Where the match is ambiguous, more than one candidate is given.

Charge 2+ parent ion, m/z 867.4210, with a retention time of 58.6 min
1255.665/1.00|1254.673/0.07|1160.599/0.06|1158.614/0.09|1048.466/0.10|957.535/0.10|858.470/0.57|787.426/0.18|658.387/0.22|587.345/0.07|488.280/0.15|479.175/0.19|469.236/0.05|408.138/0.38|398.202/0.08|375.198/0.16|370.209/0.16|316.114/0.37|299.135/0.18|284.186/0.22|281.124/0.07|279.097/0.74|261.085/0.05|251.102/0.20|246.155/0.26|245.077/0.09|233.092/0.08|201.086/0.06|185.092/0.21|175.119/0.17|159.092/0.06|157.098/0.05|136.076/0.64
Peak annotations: y1 (175.119); y2 (246.155); y3 (375.198); y4 (488.280); y5 (587.345); y6 (658.387); y7 (787.426); y8 (858.470); y9 (957.535); y11 (1158.614); y12 (1255.665); b2 (279.097); b3 (408.138); b4 (479.175); b2-H2O (261.085); a2 (251.102); int PS-CO (157.098); int PS (185.092); int EA (201.086); int DE (245.077); int PSN-H2O (281.124); int PSN (299.135); int DEA (316.114); int PSNV (398.202); imm Y (136.076)
Putative peptide: YDEAPSNVAQ[+0.9840]AVIEAR (high)
Mods: deamidation on Q10
Calculated mass: 1732.8268 Da
Matched intensity: 89%
Backbone bonds with an ion: 13 of 15
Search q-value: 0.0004
Taxon: Escherichia coli
Precursor neutral mass: 1732.827 Da

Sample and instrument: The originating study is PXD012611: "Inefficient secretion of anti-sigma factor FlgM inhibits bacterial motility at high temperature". The origin of the sample is Escherichia coli. Conditions of this sample: run type: fraction series; material: cells; pool: peptides of all growth temperatures (37°C and 42°C); extract: high pH reversed-phase peptide fraction. Digestion: trypsin. Analysis was carried out on Q Exactive.